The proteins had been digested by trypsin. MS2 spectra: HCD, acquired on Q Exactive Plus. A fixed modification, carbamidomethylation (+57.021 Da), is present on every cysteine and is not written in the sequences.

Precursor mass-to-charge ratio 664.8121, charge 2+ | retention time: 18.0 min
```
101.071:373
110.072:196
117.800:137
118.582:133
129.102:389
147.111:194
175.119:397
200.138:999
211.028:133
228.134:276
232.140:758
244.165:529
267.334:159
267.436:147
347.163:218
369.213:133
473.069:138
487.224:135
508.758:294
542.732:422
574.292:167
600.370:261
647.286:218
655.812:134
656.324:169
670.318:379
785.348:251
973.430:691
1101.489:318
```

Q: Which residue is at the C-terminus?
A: That is arginine (R).

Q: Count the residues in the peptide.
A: Its length is 12 residues.

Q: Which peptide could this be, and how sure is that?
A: NLQSTDSHVDGR (near certain)

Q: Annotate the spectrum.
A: 101.071 (imm Q), 110.072 (imm H), 175.119 (y1), 200.138 (a2), 228.134 (b2), 232.140 (y2), 347.163 (y3), 487.224 (y9++), 542.732 (y10-NH3++), 655.812 (p-H2O++), 670.318 (y6), 785.348 (y7), 973.430 (y9), 1101.489 (y10)

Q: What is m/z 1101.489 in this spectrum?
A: m/z 1101.489 represents y10, namely the last 10 residues (QSTDSHVDGR), charge 1+.